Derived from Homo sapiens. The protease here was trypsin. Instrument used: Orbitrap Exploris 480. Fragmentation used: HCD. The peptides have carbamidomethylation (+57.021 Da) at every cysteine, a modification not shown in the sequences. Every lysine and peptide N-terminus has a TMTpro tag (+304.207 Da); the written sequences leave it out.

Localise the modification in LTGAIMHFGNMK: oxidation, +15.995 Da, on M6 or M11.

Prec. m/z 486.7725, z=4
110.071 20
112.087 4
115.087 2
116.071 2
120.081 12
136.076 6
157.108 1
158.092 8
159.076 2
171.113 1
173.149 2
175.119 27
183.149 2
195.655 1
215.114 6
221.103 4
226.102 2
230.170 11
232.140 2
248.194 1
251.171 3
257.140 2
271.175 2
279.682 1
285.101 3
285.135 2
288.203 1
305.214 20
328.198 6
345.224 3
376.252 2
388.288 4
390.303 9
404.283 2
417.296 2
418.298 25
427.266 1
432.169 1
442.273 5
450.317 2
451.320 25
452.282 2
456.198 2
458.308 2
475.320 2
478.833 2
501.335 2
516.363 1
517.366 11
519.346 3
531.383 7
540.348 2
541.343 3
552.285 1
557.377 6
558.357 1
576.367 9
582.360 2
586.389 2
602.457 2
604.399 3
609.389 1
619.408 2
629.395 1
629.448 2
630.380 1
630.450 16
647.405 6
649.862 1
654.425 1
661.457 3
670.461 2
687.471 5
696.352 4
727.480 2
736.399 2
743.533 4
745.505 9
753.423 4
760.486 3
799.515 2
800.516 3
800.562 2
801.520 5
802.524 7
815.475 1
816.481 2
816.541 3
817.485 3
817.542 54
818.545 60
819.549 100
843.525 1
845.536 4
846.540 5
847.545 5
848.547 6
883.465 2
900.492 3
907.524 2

Supporting ion data: y4 at 753.423, y5 at 900.492 and b6 at 907.524. Fit: M6, not M11. The position is M6, as in LTGAIM(+15.99)HFGNMK.

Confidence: 98%
Interpreted peaks: 451.320 [y1], 582.360 [y2], 753.423 [y4], 900.492 [y5], 418.298 [b1], 519.346 [b2], 576.367 [b3], 647.405 [b4], 760.486 [b5], 907.524 [b6], 736.399 [y4-NH3], 883.465 [y5-NH3], 501.335 [b2-H2O], 558.357 [b3-H2O], 629.395 [b4-H2O], 843.525 [b6-CH4SO], 390.303 [a1], 619.408 [a4], 432.169 [int(M(+15.99)HF)], 456.198 [int(HFGN)], 110.071 [immonium H], 120.081 [immonium F], 305.214 [cleaved tag]